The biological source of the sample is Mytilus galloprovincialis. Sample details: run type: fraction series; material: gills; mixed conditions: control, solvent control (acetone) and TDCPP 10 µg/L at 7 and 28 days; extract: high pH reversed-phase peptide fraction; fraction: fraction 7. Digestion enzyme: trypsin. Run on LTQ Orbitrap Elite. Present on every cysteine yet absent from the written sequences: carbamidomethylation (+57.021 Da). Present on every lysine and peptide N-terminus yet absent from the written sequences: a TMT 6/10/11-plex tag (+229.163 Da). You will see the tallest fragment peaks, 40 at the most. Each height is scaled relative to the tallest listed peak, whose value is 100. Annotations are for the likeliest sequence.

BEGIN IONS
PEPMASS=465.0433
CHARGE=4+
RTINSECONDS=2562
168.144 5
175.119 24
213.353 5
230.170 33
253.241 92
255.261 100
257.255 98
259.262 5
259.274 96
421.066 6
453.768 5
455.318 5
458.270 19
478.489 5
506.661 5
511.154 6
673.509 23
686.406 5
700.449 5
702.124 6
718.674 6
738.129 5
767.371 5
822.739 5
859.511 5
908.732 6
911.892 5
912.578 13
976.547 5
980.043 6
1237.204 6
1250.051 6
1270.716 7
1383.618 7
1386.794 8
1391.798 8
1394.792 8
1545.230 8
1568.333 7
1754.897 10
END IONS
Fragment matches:
175.119 y(1)
458.270 y(4)
912.578 y(6)
1270.716 y(10)
700.449 b(7)^2+
230.170 whole tag
Top candidate: KAGETPKPVSR, 90%
Chemical formula: C74[13C]12H148N19[15N]3O22
Calculated mass: 1856.1452 Da
Error: -0.6 ppm
Matched intensity: 15%
Species: Mytilus galloprovincialis
Observed mass: 1856.144 Da
Order not fixed by the main ion series: A2-T5, P6-K7, P8-S10